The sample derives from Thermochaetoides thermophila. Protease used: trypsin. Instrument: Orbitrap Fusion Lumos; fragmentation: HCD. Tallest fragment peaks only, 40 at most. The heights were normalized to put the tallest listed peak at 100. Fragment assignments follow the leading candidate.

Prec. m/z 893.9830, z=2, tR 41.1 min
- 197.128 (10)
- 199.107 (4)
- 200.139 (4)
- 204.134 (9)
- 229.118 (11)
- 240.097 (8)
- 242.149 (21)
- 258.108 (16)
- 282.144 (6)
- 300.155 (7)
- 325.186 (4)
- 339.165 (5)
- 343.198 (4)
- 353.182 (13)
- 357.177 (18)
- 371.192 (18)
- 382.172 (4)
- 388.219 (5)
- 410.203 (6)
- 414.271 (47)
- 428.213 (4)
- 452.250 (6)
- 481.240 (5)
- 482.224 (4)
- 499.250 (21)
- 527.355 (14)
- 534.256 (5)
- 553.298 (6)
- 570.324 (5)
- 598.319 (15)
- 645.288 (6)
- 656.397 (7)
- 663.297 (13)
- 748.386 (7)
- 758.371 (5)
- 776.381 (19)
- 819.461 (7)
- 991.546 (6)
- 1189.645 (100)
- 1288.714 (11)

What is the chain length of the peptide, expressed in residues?
Length: 17 residues.

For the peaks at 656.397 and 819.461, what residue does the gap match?
Taking the difference yields 163.064, in agreement with tyrosine (Y), residue mass 163.063.

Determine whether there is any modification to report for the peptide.
No.

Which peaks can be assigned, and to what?
- y2, 204.134
- y4, 414.271
- y5, 527.355
- y6, 656.397
- y7, 819.461
- y9, 991.546
- y11, 1189.645
- y12, 1288.714
- b3, 242.149
- b4, 371.192
- b5, 499.250
- b6, 598.319
- b4-H2O, 353.182
- b5-H2O, 481.240
- b5-NH3, 482.224
- a4, 343.198
- a6, 570.324
- internal-VP, 197.128
- internal-PT, 199.107
- internal-VE, 229.118
- internal-EQ-H2O, 240.097
- internal-EQ, 258.108
- internal-AVE-H2O, 282.144
- internal-AVE, 300.155
- internal-QVP, 325.186
- internal-VEQ-H2O, 339.165
- internal-VEQ, 357.177
- internal-AVEQ, 428.213
- internal-PTTAY, 534.256
- internal-PTTAYE, 663.297

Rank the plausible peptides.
{"AAVEQVPTTAYELPLGK": "99%"}